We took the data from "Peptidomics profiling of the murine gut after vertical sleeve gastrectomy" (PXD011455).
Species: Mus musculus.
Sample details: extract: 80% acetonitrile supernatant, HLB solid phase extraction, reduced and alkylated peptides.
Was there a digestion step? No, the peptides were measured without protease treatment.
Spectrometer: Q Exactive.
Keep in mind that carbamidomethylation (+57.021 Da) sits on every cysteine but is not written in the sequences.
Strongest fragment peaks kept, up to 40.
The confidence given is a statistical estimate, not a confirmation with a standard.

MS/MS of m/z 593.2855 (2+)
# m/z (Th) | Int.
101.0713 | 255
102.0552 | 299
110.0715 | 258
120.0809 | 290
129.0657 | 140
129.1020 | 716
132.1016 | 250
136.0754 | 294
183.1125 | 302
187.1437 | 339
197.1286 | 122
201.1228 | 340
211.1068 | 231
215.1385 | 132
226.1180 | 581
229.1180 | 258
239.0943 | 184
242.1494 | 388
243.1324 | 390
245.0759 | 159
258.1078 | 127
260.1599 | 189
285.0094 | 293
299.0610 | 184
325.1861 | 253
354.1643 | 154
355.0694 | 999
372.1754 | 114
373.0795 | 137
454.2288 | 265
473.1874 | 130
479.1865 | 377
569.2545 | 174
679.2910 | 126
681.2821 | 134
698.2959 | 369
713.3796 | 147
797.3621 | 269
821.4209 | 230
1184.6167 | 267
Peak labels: {"imm Q": 101.0713, "a1": 102.0552, "y1": 132.1016, "a2": 201.1228, "b2-H2O": 211.1068, "b2": 229.1180, "y2-H2O": 242.1494, "y2-NH3": 243.1324, "y2": 260.1599, "internal-PQV": 325.1861, "y3-NH3": 372.1754, "internal-PQVE": 454.2288, "b4": 473.1874, "b6": 698.2959, "y6": 713.3796, "b7": 797.3621}
Peptide call: EVEDPQVEQL (prob. 0.99)
Modified residues: none; Elemental formula: C50H80N12O21; Calculated monoisotopic mass: 1184.5561 Da; Precursor error: +0.3 ppm; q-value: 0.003; From protein: Insulin-1 (Ins1, P01325); Position in protein: 57-66